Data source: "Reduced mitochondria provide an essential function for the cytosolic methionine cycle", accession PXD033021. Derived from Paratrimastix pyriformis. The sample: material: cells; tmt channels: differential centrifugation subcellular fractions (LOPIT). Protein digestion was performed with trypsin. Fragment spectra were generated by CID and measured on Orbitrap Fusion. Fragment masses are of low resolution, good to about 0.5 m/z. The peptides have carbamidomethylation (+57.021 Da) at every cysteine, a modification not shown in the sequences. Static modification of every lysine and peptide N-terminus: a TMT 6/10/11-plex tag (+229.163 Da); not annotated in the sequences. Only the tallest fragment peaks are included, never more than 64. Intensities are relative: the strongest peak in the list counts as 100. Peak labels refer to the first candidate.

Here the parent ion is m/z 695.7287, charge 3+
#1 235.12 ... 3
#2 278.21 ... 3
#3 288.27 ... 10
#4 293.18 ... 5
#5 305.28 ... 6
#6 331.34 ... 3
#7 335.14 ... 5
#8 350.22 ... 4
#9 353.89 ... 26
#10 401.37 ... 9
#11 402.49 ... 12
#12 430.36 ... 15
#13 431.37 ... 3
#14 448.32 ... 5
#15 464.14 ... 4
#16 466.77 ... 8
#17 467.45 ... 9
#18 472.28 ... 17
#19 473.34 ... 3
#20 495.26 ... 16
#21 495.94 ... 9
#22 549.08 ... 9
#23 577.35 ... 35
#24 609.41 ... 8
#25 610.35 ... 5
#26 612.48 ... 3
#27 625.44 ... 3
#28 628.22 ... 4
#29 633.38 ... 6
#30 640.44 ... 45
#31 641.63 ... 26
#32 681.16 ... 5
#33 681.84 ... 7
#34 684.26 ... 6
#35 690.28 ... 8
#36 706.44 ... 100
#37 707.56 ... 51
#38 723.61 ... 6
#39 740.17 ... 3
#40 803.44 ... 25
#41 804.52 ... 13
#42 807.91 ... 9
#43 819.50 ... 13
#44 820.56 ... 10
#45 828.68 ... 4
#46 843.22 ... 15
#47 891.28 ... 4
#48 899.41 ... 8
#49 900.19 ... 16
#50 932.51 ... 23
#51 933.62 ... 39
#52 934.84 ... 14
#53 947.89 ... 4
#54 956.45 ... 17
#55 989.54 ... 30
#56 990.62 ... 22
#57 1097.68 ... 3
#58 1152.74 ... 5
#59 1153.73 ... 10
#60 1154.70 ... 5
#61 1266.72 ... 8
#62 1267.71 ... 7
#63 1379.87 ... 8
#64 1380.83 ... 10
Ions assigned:
288.27: y(2)
401.37: y(3)
472.28: y(4)
609.41: y(5)
305.28: y(5)^2
706.44: y(6)
353.89: y(6)^2
819.50: y(7)
933.62: y(8)
467.45: y(8)^2
549.08: y(9)^2
1153.73: y(10)
723.61: y(12)^2
828.68: y(14)^2
331.34: b(1)
430.36: b(2)
640.44: b(4)
803.44: b(5)
932.51: b(6)
989.54: b(7)
495.26: b(7)^2
1152.74: b(8)
1266.72: b(9)
1379.87: b(10)
807.91: b(12)^2
843.22: b(13)^2
899.41: b(14)^2
956.45: b(15)^2
612.48: a(4)
402.49: b(5)^2 or a(2)
431.37: b(2) isotope
473.34: y(4) isotope
707.56: y(6) isotope
804.52: b(5) isotope
990.62: b(7) isotope
1154.70: y(10) isotope
1267.71: b(9) isotope
Peptide: TVPIYEGYNLPHAILR, very likely, 95%
Molecular formula: C95[13C]4H154N23[15N]O25
Bond coverage: 14 of 15
Precursor neutral mass: 2084.164 Da
Order not fixed by the main ion series: P3-I4